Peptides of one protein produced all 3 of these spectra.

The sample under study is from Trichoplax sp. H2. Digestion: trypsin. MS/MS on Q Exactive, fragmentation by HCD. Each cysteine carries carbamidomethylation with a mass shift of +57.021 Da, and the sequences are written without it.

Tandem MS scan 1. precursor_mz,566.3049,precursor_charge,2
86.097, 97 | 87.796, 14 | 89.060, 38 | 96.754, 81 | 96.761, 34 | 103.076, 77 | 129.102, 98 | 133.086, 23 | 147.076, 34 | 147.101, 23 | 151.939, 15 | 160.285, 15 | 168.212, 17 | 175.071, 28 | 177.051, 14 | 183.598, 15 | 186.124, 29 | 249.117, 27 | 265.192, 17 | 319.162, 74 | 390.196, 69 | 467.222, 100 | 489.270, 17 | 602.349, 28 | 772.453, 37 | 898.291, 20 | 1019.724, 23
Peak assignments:
- y3 +GKD, 319.16
- y4 +A, 390.20
- y5 +V, 489.27
- y6 +L, 602.35
- y8 +GI, 772.45
- b2 +SS, 175.07
- a2, 147.08
- L/I immonium, 86.10
Call: SSGQGILVAGKD [99%]

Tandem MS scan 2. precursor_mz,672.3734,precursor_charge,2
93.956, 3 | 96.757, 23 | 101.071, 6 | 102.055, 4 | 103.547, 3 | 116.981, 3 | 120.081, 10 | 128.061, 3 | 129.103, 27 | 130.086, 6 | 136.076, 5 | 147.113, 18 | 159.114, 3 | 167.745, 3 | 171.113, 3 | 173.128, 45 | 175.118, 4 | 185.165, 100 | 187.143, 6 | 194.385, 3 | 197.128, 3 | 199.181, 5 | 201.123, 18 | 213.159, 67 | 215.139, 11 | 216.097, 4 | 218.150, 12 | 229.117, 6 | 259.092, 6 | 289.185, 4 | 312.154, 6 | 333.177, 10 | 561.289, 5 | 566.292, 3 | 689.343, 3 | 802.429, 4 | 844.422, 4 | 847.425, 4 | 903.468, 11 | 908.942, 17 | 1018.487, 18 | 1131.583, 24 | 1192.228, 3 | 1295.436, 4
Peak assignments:
- y1 +K, 147.11
- y2 +A, 218.15
- y3 +D, 333.18
- y5 +EV, 561.29
- y6 +Q, 689.34
- y7 +L, 802.43
- y8 +T, 903.47
- y9 +D, 1018.49
- y10 +I, 1131.58
- y10^2+, 566.29
- b2 +IV, 213.16
- y1-18, 129.10
- y1-17, 130.09
- y2-17, 201.12
- a2, 185.17
- TL-28 internal, 187.14
- TL-18 internal, 197.13
- TL internal, 215.14
- ID internal, 229.12
- Q immonium, 101.07
- E immonium, 102.06
Call: IVIDTLQEVDAK [99%]

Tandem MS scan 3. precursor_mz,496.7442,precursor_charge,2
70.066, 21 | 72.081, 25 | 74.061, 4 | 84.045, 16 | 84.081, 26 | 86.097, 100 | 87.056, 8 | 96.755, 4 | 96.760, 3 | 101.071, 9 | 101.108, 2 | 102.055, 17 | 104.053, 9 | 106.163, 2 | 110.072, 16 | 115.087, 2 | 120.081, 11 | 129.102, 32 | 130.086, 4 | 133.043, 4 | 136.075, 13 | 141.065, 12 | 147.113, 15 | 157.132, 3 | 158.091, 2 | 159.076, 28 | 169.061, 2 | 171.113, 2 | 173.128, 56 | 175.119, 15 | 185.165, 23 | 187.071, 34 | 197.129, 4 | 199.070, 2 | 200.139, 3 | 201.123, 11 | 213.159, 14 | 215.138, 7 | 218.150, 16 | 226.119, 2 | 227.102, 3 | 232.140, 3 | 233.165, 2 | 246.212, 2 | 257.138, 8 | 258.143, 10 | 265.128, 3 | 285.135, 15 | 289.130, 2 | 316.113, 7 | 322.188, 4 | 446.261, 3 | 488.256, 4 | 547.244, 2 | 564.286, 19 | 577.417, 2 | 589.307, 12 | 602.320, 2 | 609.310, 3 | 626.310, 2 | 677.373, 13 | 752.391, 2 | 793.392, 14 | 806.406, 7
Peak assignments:
- y1 +R, 175.12
- y2 +F, 322.19
- y4 +NQ, 564.29
- y5 +I, 677.37
- y6 +E, 806.41
- b2 +GE, 187.07
- b3 +E, 316.11
- y1-17, 158.09
- b2-18, 169.06
- a2, 159.08
- E-18 immonium, 84.05
- L/I immonium, 86.10
- N immonium, 87.06
- Q immonium, 101.07
- E immonium, 102.06
- F immonium, 120.08
Call: GEEINQFR [98%]
Looks chimeric with: SLGFTGQQR/2 at m/z 497.26, with b2 201.12, b3 258.14, y4 488.26, y5 589.31, y7 793.39

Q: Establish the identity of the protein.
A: Prefoldin subunit 2 (TRIADDRAFT_19142, B3RIW4, Trichoplax adhaerens).

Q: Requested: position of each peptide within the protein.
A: IVIDTLQEVDAK (46-57), GEEINQFR (102-109), SSGQGILVAGKD (132-143).

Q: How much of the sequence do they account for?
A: They account for 32 of the protein's 143 residues (22%).